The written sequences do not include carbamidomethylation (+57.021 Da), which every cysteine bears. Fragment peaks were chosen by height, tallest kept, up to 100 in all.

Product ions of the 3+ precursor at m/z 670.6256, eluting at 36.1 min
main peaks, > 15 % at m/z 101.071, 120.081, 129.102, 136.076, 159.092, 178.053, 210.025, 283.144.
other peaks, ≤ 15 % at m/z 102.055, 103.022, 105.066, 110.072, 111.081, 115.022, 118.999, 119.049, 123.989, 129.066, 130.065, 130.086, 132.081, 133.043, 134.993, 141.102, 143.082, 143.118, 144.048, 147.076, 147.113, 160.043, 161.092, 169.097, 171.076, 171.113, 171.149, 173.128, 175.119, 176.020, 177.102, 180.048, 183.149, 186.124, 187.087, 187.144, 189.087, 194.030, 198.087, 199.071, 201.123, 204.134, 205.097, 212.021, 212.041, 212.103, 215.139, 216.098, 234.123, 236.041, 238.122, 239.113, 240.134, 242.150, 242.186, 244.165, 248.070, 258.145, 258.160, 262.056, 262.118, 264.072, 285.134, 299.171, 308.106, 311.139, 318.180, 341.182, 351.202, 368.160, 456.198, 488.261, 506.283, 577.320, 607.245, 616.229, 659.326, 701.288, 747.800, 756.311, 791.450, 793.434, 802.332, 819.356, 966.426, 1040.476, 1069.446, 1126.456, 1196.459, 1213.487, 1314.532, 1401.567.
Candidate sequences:
- YFGLQSTSCFCGNHFGK | 0.99
Formula: C89H124N24O26S2; Share of listed intensity explained: 61%; Cleavages seen: 13 of 16; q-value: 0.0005
Annotation:
101.07 → immonium Q
110.07 → immonium H
120.08 → immonium F
129.10 → y1-H2O
130.09 → y1-NH3
133.04 → immonium C(cam)
136.08 → immonium Y
143.12 → int GL-CO
147.11 → y1
161.09 → int ST-CO
171.08 → int ST-H2O
171.11 → int GL
177.10 → int FG-CO
186.12 → y2-H2O
189.09 → int ST
198.09 → int QS-H2O
204.13 → y2
205.10 → int FG
216.10 → int QS
242.15 → int LQ
248.07 → int SC
283.14 → a2
285.13 → int HF
299.17 → int GLQ
308.11 → int CF
311.14 → b2
318.18 → int FGL
351.20 → y3
368.16 → b3
456.20 → int GNHF
488.26 → y4
607.25 → y10++
659.33 → y6
701.29 → y12++
756.31 → y13-H2O++
802.33 → y7-NH3
819.36 → y7
966.43 → y8
1126.46 → y9
1196.46 → y10-NH3
1213.49 → y10
1314.53 → y11
1401.57 → y12

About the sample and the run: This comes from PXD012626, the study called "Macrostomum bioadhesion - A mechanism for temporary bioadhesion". Sample from Macrostomum lignano. Recorded for this sample: strain: DV1; material: adhesive footprints. Peptides were produced with trypsin as the protease. The mass spectrometer used was Q Exactive, with HCD as the fragmentation method.